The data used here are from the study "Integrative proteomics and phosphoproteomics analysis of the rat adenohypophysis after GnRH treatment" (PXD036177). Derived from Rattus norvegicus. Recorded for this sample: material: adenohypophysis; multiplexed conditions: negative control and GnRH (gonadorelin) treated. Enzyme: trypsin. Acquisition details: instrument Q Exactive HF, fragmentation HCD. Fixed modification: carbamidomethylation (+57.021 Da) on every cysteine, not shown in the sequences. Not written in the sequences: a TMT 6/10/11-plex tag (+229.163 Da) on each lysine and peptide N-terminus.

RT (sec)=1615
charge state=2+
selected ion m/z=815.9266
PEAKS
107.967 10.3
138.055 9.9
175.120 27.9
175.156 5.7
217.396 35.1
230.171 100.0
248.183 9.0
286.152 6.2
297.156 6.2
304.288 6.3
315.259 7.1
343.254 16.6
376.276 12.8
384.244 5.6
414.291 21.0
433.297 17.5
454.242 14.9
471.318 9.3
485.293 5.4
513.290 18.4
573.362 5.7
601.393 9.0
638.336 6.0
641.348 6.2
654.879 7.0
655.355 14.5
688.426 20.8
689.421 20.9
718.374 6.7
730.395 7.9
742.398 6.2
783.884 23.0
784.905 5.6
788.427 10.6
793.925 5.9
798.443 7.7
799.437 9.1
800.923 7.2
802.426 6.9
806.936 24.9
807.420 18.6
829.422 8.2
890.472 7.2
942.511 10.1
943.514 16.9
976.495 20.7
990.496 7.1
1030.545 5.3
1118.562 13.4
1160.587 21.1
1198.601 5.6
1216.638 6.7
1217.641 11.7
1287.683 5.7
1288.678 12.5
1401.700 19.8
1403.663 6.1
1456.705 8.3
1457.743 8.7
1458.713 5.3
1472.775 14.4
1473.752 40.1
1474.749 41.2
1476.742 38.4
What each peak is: 175.120 -> y1; 655.355 -> y6; 802.426 -> y7; 990.496 -> y9; 1118.562 -> y11; 384.244 -> b2; 513.290 -> b3; 641.348 -> b5; 742.398 -> b6; 829.422 -> b7; 976.495 -> b8; 1160.587 -> b10; 286.152 -> y2-NH3; 454.242 -> y4-NH3; 638.336 -> y6-NH3; 485.293 -> a3; 807.420 -> precursor-NH3 2+; 297.156 -> PAQ internal; 230.171 -> cleaved tag
Candidate sequences:
- PGEGATSFPSPAQR (confidence 99%)
Modifications: only the fixed ones; Molecular formula: C68[13C]4H112N19[15N]O23; Calculated mass: 1629.8314 Da; Mass error: +4.5 ppm; Share of listed intensity explained: 34%; Bonds covered: 8 of 13; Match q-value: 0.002; Protein's organism: Rattus norvegicus